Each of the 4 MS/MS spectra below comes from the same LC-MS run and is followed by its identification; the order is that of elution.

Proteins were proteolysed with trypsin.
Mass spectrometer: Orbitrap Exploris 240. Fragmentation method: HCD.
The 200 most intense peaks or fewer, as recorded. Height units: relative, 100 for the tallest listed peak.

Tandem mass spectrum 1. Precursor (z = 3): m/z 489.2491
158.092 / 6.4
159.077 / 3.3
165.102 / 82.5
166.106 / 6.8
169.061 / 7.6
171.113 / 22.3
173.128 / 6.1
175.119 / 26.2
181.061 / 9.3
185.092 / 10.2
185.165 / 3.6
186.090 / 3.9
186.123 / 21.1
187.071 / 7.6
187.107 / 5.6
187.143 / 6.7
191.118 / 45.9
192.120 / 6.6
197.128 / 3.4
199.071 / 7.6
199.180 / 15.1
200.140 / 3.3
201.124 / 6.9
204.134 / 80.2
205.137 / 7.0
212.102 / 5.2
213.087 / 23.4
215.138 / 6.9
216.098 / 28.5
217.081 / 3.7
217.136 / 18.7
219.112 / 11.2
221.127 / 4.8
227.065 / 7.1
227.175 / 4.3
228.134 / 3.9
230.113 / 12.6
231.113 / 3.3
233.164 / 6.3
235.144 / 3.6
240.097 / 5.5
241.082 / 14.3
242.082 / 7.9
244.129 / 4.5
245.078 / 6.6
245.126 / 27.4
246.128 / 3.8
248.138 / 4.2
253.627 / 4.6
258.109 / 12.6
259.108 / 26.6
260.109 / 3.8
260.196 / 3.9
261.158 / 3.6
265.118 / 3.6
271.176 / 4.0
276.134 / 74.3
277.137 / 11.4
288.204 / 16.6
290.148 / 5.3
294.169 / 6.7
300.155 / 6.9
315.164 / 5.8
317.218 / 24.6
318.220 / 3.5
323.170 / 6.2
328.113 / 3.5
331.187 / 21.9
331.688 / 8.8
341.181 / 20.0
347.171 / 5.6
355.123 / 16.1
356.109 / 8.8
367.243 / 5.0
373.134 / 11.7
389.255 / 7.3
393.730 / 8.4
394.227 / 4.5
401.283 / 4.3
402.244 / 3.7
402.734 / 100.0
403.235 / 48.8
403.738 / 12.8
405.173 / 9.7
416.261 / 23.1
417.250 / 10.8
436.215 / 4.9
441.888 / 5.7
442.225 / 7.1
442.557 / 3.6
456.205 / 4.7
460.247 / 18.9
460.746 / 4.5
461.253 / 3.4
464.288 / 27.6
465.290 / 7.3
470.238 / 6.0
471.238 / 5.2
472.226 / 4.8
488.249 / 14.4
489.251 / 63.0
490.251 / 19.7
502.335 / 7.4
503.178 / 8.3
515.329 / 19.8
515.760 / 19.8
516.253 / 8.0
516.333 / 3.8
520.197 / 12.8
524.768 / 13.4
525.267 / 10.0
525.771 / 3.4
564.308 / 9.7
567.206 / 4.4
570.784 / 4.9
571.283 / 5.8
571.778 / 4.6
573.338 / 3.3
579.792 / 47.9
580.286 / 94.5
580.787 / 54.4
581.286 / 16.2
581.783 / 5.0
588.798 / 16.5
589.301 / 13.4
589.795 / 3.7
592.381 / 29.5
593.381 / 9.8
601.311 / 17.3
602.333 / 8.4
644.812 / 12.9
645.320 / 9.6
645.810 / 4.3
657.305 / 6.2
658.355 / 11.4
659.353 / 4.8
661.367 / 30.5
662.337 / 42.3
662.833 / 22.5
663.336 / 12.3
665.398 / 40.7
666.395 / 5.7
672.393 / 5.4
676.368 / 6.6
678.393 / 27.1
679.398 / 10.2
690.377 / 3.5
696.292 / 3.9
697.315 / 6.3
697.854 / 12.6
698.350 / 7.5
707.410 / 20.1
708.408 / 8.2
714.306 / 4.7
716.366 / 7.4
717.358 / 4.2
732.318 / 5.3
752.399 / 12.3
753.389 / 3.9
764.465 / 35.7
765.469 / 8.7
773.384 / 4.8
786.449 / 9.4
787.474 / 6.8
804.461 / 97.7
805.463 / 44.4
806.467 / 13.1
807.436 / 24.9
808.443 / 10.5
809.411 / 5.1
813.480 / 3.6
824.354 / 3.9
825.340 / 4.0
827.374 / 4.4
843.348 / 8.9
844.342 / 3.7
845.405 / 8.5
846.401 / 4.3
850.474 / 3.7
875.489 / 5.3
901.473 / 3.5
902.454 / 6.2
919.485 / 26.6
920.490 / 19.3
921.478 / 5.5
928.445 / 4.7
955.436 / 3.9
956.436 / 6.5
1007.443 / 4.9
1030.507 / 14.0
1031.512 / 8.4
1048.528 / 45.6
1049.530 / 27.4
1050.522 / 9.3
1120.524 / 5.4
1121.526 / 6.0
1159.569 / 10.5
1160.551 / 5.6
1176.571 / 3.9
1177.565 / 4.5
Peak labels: 171.113: internal LG, 185.092: internal DP-CO, 186.123: y2-H2O+, 187.107: y2-NH3+, 191.118: internal AF-CO, 192.120: internal AF-CO isotope, 204.134: y2+, 205.137: y2+ isotope, 213.087: internal DP, 217.081: internal ED-CO, 219.112: internal AF, 227.065: internal ED-H2O, 230.113: internal QE-CO, 233.164: internal FL-CO, 240.097: internal QE-H2O, 244.129: internal DK, 245.078: internal ED, 248.138: internal FQ-CO, 258.109: internal QE, 261.158: internal FL, 276.134: internal FQ, 277.137: internal FQ isotope, 290.148: b3+, 317.218: y3+, 318.220: y3+ isotope, 328.113: internal DPD, 341.181: internal PDK, 347.171: internal AFQ, 355.123: internal QED-H2O, 373.134: internal QED, 389.255: internal KFL, 393.730: y7-H2O++, 402.734: y7++, 403.235: y7++ isotope, 403.738: y7++ 2nd isotope, 441.888: y11+++, 442.225: y11+++ isotope, 442.557: y11+++ 2nd isotope, 456.205: internal DPDK, 460.247: y8++, 460.746: y8++ isotope, 464.288: y4+, 465.290: y4+ isotope, 488.249: internal PDKF, 489.251: prec+++, 515.760: y9-H2O++, 516.253: y9-NH3++, 524.768: y9++, 525.267: y9++ isotope, 525.771: y9++ 2nd isotope, 579.792: y10-H2O++, 580.286: y10-NH3++, 580.787: y10-NH3++ isotope, 581.286: y10-NH3++ 2nd isotope, 581.783: y10-NH3++ 3rd isotope, 588.798: y10++, 589.301: y10++ isotope, 592.381: y5+, 593.381: y5+ isotope, 658.355: internal PDKFLG, 659.353: internal PDKFLG isotope, 662.337: y11++, 662.833: y11++ isotope, 663.336: y11++ 2nd isotope, 690.377: y6-NH3+, 697.854: y12++, 698.350: y12++ isotope, 707.410: y6+, 708.408: y6+ isotope, 786.449: y7-H2O+, 804.461: y7+, 805.463: y7+ isotope, 806.467: y7+ 2nd isotope, 901.473: y8-H2O+, 902.454: y8-NH3+, 919.485: y8+, 920.490: y8+ isotope, 1048.528: y9+, 1049.530: y9+ isotope, 1159.569: y10-NH3+
Rank 1: AAFQEDPDKFLGK (confidence 99%)
Cleavages seen: 11 of 12
Observed mass: 1464.725 Da

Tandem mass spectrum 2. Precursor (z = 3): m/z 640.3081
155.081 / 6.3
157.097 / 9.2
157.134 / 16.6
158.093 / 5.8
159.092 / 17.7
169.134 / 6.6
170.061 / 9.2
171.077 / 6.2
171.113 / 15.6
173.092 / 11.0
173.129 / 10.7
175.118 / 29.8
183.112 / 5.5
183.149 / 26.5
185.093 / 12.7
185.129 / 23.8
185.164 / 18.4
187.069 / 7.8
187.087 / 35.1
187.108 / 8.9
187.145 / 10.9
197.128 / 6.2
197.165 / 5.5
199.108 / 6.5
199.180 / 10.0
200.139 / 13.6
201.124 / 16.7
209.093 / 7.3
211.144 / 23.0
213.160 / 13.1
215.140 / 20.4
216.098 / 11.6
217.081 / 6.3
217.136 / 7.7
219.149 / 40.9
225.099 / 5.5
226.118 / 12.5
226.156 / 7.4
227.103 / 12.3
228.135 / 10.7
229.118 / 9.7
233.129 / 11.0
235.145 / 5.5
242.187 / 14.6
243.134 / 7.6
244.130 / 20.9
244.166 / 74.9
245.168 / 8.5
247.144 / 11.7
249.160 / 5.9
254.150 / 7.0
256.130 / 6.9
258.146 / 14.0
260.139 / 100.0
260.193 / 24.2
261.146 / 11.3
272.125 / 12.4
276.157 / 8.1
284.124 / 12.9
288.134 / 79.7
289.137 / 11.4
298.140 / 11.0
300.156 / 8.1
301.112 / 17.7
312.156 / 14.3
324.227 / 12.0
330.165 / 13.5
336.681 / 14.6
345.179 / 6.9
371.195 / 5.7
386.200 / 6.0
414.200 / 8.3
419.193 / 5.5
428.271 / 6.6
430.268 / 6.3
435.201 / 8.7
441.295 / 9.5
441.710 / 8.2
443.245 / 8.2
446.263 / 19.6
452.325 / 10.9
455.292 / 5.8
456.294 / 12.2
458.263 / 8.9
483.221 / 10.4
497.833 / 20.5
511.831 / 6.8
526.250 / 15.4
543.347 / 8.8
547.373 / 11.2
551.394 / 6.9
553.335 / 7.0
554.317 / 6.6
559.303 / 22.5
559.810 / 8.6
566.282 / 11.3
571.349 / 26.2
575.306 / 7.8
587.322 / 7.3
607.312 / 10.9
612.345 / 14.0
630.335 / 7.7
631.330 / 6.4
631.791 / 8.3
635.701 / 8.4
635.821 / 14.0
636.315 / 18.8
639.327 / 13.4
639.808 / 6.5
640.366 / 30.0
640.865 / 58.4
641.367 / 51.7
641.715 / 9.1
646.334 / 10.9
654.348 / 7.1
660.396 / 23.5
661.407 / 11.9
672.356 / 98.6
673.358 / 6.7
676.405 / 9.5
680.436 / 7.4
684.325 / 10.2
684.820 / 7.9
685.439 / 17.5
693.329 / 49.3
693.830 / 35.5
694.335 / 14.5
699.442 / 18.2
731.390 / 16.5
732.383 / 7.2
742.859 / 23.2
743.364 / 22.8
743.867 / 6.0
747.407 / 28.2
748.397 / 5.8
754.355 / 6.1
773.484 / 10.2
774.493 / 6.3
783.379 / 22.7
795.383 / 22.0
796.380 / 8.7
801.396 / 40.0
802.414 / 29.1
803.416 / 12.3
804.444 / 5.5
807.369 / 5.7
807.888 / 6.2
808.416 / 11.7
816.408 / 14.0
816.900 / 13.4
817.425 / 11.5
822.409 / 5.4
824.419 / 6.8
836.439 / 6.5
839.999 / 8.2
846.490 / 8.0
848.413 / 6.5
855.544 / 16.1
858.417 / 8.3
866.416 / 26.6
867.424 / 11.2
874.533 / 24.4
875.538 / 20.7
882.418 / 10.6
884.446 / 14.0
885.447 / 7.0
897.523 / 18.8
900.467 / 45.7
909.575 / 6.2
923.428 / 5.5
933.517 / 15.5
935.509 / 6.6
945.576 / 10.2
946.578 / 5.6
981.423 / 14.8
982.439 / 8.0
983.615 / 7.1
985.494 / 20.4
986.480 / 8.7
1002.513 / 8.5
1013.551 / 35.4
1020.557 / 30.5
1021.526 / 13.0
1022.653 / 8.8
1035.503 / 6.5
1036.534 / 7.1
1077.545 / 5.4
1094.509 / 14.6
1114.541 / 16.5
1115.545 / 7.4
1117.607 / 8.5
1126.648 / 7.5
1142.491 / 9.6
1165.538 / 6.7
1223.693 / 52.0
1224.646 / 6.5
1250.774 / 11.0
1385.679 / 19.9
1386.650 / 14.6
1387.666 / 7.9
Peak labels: 159.092: W immonium, 187.108: y3++, 226.156: y2-H2O+, 229.118: y4-NH3++, 244.166: y2+, 245.168: y2+ isotope, 260.139: a2+, 261.146: a2+ isotope, 272.125: internal VDG, 288.134: b2+, 289.137: b2+ isotope, 312.156: internal VET-H2O, 330.165: internal VET, 371.195: internal VDGV, 419.193: internal FVDG, 435.201: b3+, 575.306: y5+, 607.312: y11++, 635.821: y12++, 646.334: y6+, 684.325: y13-H2O++, 693.329: y13++, 693.830: y13++ isotope, 694.335: y13++ 2nd isotope, 742.859: y14++, 743.364: y14++ isotope, 743.867: y14++ 2nd isotope, 807.888: y15-NH3++, 816.408: y15++, 884.446: y8+, 885.447: y8+ isotope, 985.494: y9+, 1114.541: y10+, 1115.545: y10+ isotope
Rank 1: TWFVDGVETHTATTEPK (confidence 99%)
Cleavages seen: 12 of 16
Observed mass: 1917.902 Da

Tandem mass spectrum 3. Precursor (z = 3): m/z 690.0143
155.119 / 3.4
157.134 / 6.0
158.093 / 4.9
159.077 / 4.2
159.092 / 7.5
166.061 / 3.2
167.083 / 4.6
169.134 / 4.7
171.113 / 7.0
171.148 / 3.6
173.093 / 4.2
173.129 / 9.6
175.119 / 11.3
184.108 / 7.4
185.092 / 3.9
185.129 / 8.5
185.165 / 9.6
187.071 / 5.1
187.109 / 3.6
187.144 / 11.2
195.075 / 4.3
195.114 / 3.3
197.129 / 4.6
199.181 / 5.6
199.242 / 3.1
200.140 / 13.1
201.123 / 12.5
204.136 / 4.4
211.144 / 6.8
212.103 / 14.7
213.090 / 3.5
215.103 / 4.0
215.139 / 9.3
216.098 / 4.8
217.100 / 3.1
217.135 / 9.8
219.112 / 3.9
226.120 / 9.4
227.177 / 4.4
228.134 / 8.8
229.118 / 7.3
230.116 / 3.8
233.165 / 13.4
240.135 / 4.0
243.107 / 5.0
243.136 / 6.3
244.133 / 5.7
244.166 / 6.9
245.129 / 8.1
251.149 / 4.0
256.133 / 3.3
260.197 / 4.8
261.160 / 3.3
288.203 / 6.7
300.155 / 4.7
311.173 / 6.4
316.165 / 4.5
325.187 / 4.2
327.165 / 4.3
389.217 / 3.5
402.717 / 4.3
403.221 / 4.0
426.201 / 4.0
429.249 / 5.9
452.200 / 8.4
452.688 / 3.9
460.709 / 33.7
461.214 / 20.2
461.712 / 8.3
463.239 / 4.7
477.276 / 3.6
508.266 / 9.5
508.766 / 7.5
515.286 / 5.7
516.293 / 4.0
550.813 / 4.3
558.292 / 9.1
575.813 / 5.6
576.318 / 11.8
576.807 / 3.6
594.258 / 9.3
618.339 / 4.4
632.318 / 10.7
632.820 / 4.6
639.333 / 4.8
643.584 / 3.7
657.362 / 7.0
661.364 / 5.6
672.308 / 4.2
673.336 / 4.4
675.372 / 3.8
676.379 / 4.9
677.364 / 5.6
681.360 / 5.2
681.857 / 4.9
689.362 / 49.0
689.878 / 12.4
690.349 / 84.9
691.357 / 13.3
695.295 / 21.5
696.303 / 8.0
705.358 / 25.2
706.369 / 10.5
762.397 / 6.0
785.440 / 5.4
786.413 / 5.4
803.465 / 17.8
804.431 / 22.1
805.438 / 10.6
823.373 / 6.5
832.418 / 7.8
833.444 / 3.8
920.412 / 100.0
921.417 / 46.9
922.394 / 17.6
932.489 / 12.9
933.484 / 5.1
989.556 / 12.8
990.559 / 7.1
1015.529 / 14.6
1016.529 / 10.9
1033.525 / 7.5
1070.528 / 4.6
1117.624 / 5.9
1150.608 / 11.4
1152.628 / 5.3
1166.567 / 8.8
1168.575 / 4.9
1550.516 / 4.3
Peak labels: 217.135: a2+, 245.129: b2+, 316.165: internal PFA, 327.165: internal PQT, 429.249: internal PFAL, 452.200: y8-NH3++, 460.709: y8++, 461.214: y8++ isotope, 461.712: y8++ 2nd isotope, 463.239: b4+, 558.292: internal PFALE, 576.318: b5+, 594.258: y5+, 657.362: internal PFALEV, 677.364: a6+, 695.295: y6+, 696.303: y6+ isotope, 705.358: b6+, 786.413: b7-H2O+, 804.431: b7+, 805.438: b7+ isotope, 823.373: y7+, 920.412: y8+, 921.417: y8+ isotope, 932.489: b8+, 933.484: b8+ isotope, 1015.529: b9-H2O+, 1016.529: b9-H2O+ isotope, 1033.525: b9+
Rank 1: FPFALEVQTLPQTC(+71.04)EGSK picked at isotope +2 (confidence 98%)
Cleavages seen: 11 of 17
Observed mass: 2067.021 Da (M+2 peak)

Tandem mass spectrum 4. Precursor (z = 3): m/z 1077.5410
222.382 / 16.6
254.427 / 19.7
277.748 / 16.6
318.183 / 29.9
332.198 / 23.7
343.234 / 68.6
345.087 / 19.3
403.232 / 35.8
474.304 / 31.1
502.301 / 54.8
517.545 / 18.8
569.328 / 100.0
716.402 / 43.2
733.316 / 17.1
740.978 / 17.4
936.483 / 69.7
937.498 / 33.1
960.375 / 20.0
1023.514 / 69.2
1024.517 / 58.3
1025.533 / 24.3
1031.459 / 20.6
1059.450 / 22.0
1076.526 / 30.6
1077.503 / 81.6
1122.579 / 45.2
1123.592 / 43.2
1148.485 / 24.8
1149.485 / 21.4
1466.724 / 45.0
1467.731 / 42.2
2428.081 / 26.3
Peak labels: 318.183: b3+, 332.198: internal FAL, 343.234: y3+, 403.232: internal FALA, 474.304: a5+, 502.301: b5+, 569.328: y5+, 716.402: y6+, 936.483: y8+, 1023.514: y9+, 1024.517: y9+ isotope, 1122.579: y10+, 1123.592: y10+ isotope, 1466.724: y13+, 1467.731: y13+ isotope
Rank 1: VFALAPGC(+71.04)GTTSDSTVALGC(+71.04)LVSGYFPEPVK picked at isotope +2 (confidence 90%)
Cleavages seen: 9 of 30
Observed mass: 3229.601 Da (M+2 peak)